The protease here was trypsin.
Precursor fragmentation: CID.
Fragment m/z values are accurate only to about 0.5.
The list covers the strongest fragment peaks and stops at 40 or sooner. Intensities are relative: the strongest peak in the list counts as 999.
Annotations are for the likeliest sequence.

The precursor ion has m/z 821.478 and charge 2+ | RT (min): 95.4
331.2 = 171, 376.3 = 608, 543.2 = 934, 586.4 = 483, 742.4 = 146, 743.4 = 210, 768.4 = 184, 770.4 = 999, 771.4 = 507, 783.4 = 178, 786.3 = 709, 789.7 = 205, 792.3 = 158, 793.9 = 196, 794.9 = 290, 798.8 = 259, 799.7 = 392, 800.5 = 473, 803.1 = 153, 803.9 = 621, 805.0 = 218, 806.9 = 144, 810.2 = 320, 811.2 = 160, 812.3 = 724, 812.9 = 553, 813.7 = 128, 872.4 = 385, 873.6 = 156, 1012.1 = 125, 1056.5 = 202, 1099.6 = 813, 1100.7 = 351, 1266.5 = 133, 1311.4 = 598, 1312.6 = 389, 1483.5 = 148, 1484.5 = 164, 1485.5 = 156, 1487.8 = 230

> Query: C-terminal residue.
Lysine, symbol K.

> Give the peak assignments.
  376.3 y1
  586.4 y3
  770.4 y5
  1099.6 y8
  331.2 b1
  543.2 b3
  743.4 b5
  872.4 b6
  1056.5 b8
  1266.5 b10
  812.3 prec-18^2+
  771.4 y5 M+1
  873.6 b6 M+1
  1100.7 y8 M+1

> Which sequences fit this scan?
1) [TMT6plex]-TPDSLEPSPLK[TMT6plex] 0.99

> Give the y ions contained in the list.
y1, y3, y5 and y8.

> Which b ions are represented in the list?
b1, b3, b5, b6, b8 and b10.

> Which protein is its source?
Ankyrin-2 (ANK2, Q01484, Homo sapiens), residues 2451 to 2461; it is shared, with other genes numbering 1.